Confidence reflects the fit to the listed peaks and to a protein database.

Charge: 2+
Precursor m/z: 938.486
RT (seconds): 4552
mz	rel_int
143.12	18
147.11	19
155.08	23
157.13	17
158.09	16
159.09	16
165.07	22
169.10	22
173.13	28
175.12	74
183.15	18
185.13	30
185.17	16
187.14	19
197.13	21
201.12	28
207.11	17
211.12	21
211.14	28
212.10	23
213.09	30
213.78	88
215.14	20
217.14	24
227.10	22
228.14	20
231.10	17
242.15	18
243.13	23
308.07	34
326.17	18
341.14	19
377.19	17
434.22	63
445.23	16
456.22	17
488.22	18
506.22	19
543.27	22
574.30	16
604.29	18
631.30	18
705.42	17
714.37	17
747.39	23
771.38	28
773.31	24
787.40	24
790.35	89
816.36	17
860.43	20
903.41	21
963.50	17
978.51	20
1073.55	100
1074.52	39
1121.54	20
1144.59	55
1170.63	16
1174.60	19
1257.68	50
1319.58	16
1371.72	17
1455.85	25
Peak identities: y1 175.12, y4 434.22, y8 790.35, y11 1073.55, y12 1144.59, y13 1257.68, b4 377.19, b5 506.22, y1-NH3 158.09, y8-NH3 773.31, b5-H2O 488.22, b7-H2O 714.37, internal LAG 242.15
Peptide matches:
  FGATEILAGLIPSGDGMAR - high, 90%
Calculated monoisotopic mass: 1874.9560 Da
Explained intensity: 33%
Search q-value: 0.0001
Source protein: Probable enoyl-CoA hydratase EchA17 (echA17, P9WNN3)
Location: 139-157
Species: Mycobacterium tuberculosis

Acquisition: The specimen is from Mycobacterium tuberculosis. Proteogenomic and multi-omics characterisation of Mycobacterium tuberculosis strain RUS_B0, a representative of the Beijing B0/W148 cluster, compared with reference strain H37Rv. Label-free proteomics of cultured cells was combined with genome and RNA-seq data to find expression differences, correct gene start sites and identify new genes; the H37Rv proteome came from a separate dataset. Sample conditions: material: cells; medium: Middlebrook 7H9 with OADC; extract: whole-cell lysate, in-gel trypsin digest. Digestion was done with trypsin. MS/MS acquired on Q Exactive.